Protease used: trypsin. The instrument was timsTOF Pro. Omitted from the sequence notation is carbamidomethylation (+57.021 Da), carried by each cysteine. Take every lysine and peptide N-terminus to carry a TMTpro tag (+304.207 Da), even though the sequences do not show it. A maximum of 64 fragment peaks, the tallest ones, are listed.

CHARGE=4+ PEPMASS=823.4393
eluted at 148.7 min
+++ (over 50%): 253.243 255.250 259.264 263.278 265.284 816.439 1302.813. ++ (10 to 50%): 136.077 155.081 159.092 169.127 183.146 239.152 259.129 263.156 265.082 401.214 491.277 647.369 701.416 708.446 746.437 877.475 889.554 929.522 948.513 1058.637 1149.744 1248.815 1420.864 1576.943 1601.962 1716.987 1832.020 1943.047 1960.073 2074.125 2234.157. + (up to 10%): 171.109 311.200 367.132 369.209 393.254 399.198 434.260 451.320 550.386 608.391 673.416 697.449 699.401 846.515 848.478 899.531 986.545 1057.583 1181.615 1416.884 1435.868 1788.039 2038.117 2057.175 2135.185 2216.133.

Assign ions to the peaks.
159.092 -> imm. W | 434.260 -> b1 | 451.320 -> y1 | 491.277 -> b2 | 608.391 -> y8²⁺ | 673.416 -> a4 | 701.416 -> b4 | 708.446 -> y10²⁺ | 816.439 -> b5 | 889.554 -> y5 | 929.522 -> b6 | 986.545 -> b7 | 1057.583 -> b8 | 1181.615 -> y18²⁺ | 1302.813 -> y9 | 1601.962 -> y11 | 1716.987 -> y12 | 1832.020 -> y13 | 1943.047 -> y14-NH3 | 1960.073 -> y14 | 2074.125 -> y15 | 2216.133 -> y16-H2O | 2234.157 -> y16

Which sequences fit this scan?
EGPIDLGACNQDDWISAVRPVIEK
How sure: secure